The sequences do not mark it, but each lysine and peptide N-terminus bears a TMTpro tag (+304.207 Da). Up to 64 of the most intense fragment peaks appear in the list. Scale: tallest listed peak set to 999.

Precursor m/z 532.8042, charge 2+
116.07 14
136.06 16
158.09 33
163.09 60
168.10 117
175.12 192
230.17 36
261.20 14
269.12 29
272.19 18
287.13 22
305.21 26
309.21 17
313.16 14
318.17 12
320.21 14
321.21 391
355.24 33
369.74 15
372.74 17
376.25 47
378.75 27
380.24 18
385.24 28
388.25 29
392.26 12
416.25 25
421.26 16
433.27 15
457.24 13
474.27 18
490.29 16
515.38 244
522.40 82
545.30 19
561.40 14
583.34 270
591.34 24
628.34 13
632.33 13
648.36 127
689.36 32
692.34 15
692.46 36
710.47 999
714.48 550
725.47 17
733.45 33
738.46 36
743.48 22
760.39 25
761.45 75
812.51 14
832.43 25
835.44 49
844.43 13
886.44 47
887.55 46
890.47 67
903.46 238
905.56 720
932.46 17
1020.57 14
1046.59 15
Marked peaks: 158.09 is y1-NH3+, 175.12 is y1+, 287.13 is y2-NH3+, 305.21 is tag ion, 376.25 is b1+, 433.27 is b2+, 457.24 is y4-NH3+, 474.27 is y4+, 490.29 is b3+, 591.34 is b4+, 632.33 is y6+, 648.36 is b5+, 689.36 is y7+, 733.45 is a6+, 761.45 is b6+
Peptide: AGGTGLER (highly likely, 90%)
Matched intensity: 13%; Protein: Filamin-C (Flnc, Q8VHX6); Species: Mus musculus; Order not shown by the fragments: none

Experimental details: Sample from Mus musculus. Experimental condition: strain: C57BL/6J; genotype: wild type; mixed in run: ages 6, 15, 24 and 30 months. The digesting enzyme was trypsin. The spectra were recorded on Orbitrap Fusion Lumos.